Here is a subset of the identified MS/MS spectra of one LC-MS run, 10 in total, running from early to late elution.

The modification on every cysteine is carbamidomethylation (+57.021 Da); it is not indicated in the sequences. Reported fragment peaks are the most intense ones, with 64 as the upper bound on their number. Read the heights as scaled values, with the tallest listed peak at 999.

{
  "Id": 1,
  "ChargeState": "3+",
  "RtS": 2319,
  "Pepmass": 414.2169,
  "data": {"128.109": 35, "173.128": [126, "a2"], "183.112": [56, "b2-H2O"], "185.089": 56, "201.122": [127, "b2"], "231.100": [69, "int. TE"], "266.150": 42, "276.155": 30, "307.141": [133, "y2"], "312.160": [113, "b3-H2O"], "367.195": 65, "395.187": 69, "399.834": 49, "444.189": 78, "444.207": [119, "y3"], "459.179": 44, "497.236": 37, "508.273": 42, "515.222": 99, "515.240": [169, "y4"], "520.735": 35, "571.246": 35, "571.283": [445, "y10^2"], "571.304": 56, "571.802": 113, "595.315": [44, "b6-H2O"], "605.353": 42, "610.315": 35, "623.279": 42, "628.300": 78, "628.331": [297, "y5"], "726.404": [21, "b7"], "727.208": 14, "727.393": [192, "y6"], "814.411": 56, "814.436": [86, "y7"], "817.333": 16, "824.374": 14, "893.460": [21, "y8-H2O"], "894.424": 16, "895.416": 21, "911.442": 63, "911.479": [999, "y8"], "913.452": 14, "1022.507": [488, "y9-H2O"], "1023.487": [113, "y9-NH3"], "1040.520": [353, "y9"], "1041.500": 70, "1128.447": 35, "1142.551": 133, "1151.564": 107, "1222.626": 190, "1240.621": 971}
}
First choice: VTEPSVLAHCK - 0.99
Intensity explained: 59%
Bonds covered: 9 of 10

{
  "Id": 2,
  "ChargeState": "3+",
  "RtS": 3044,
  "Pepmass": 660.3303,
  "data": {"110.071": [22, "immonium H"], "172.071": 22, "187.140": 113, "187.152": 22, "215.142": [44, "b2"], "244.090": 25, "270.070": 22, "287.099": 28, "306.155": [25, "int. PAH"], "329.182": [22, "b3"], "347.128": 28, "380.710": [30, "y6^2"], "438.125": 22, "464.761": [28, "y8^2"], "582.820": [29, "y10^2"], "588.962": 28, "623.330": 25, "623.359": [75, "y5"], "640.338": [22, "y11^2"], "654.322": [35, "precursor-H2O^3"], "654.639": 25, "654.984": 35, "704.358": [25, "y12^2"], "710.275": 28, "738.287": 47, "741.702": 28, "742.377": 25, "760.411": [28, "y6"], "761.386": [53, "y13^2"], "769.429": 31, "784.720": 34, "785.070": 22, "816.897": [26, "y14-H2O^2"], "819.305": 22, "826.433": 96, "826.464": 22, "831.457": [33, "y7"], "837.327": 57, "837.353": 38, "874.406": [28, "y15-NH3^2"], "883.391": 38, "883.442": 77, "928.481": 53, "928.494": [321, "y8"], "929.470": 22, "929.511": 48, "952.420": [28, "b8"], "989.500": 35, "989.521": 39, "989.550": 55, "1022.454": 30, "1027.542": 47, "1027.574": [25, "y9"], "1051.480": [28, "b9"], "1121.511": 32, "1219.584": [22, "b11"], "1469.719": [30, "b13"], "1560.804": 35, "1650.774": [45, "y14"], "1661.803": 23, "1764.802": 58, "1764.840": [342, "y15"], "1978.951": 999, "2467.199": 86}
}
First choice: TLNENQDHVPAHLTSFR - 0.99
Intensity explained: 35%
Bonds covered: 12 of 16

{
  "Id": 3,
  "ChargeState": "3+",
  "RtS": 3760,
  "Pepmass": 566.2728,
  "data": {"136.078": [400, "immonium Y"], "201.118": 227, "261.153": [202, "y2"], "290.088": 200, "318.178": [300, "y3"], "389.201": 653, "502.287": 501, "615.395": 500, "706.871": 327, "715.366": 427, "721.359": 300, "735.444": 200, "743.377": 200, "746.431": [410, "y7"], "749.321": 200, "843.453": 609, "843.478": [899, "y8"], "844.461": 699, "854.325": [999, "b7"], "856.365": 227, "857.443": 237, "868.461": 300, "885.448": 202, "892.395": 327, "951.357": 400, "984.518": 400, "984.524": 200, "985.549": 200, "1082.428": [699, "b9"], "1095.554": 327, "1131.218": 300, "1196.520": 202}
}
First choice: AKDCESYPMILAGNK - 0.90
Intensity explained: 32%
Bonds covered: 5 of 14

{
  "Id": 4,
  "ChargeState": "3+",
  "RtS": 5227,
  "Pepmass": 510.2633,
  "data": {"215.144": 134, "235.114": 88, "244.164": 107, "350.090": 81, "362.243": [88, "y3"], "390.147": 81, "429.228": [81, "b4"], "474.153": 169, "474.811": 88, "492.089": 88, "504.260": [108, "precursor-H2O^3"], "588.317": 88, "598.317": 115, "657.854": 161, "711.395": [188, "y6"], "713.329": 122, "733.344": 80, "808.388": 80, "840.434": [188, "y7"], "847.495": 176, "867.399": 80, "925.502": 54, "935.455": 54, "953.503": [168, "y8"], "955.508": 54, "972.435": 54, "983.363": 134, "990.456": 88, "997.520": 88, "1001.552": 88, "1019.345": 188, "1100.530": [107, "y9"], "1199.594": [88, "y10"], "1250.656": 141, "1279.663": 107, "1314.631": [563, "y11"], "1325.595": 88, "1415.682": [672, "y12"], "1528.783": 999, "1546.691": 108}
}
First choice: LTDVM[+15.9949]LEAFMSKK - 0.99
Intensity explained: 36%
Bonds covered: 8 of 12

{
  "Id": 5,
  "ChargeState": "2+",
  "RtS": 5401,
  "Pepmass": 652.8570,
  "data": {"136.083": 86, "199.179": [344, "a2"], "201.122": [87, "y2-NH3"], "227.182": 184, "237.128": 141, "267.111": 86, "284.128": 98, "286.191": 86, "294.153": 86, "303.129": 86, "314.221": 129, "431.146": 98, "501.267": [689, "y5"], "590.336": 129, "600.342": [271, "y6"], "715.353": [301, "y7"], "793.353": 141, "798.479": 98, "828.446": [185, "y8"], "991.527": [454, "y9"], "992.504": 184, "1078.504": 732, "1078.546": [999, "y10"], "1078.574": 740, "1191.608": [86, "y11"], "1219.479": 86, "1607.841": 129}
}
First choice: LLSYLDVGPEAK - 0.99
Intensity explained: 51%
Bonds covered: 7 of 11

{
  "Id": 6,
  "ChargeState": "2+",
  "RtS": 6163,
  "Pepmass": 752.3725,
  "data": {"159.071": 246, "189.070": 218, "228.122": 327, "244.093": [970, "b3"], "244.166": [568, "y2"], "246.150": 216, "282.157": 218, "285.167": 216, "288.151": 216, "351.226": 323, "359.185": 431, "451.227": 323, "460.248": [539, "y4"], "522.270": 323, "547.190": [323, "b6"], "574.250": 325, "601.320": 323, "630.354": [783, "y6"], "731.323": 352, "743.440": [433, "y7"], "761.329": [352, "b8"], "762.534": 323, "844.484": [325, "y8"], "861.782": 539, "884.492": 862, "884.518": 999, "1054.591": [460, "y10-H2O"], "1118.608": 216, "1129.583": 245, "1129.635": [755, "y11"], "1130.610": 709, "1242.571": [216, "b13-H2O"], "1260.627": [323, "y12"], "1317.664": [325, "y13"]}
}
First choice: DAGMGDLTLGLTDPK - 0.99
Intensity explained: 44%
Bonds covered: 9 of 14

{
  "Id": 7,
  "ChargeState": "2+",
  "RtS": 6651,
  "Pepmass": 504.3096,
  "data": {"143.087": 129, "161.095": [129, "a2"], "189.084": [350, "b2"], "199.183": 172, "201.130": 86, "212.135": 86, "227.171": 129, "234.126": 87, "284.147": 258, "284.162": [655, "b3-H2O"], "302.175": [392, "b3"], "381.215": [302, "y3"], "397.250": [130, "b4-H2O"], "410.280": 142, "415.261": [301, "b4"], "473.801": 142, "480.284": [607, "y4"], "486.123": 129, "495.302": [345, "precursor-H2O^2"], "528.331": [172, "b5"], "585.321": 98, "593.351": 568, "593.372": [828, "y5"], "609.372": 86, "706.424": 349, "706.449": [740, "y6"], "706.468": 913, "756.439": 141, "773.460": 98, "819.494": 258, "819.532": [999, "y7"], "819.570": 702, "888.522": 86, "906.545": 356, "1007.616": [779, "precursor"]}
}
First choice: TSLLIVFSK - 0.99
Intensity explained: 57%
Bonds covered: 5 of 8

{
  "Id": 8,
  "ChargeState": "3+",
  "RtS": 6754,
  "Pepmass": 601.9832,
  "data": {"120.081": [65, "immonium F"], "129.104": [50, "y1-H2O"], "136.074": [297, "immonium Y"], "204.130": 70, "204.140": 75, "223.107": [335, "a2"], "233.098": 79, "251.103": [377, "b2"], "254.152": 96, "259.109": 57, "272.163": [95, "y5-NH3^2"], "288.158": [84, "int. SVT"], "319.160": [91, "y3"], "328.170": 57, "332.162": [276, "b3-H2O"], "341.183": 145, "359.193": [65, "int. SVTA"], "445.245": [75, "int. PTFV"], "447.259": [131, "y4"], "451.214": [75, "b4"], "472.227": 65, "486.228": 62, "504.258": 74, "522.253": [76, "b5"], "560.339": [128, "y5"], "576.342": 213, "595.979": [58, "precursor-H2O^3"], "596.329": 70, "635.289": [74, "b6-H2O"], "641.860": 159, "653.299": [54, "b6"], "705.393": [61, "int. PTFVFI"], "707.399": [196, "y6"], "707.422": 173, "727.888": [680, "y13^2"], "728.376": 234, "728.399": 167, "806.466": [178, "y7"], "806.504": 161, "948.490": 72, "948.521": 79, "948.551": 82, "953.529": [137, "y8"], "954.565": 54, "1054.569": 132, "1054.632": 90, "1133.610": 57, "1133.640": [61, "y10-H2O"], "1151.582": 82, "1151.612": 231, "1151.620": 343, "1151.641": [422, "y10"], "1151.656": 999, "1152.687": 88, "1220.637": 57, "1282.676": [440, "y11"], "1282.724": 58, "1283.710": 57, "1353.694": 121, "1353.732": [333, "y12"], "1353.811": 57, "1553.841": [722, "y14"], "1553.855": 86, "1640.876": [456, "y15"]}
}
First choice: YSVTAMPTFVFIKDGK - 0.99
Intensity explained: 56%
Bonds covered: 12 of 15

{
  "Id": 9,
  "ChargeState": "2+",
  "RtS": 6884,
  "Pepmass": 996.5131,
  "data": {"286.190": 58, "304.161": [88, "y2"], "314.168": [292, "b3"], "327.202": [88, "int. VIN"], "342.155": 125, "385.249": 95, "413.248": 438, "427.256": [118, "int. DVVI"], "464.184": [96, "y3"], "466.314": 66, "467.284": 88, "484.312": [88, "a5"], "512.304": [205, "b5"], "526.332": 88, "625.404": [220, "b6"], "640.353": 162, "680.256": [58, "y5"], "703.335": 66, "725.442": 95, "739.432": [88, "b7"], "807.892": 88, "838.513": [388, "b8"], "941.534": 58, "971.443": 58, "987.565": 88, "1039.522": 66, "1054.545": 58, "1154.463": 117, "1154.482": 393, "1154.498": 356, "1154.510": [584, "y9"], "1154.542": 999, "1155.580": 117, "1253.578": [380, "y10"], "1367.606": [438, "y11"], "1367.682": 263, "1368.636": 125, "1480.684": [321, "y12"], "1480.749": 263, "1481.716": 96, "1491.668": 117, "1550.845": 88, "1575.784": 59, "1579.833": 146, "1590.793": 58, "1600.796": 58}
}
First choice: VVDVVINVPTYLTDCER - 0.99
Intensity explained: 41%
Bonds covered: 8 of 16

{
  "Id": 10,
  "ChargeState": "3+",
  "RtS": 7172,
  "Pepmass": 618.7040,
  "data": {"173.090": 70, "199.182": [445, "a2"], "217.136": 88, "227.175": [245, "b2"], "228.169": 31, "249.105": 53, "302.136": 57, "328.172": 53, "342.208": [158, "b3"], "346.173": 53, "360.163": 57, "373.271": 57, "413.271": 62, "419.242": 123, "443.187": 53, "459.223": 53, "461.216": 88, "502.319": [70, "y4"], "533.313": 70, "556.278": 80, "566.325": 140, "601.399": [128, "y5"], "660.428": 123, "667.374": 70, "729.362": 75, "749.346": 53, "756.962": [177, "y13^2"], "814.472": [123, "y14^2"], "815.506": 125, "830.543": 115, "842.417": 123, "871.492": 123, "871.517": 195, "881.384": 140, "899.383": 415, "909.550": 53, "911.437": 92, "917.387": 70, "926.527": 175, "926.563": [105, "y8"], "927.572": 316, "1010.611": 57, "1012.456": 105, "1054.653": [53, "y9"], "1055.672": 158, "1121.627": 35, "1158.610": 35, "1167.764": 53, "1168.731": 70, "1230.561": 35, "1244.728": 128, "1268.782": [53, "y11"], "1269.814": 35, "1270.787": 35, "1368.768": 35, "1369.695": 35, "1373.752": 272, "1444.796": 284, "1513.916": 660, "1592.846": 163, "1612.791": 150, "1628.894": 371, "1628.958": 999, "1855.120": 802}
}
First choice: IIDPFTIKPIDVELLK - 0.90
Intensity explained: 16%
Bonds covered: 7 of 15

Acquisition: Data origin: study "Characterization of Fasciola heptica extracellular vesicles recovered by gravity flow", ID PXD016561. Organism of origin: Fasciola hepatica. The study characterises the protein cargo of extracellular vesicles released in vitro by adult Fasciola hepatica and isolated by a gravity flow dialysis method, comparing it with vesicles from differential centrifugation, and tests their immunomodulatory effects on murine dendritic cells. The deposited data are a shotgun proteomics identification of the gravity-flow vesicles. Experimental condition: material: extracellular vesicles from excretory-secretory products; time: adult stage, 5 h culture; extract: gravity flow dialysis isolation. Proteins were cut into peptides with trypsin.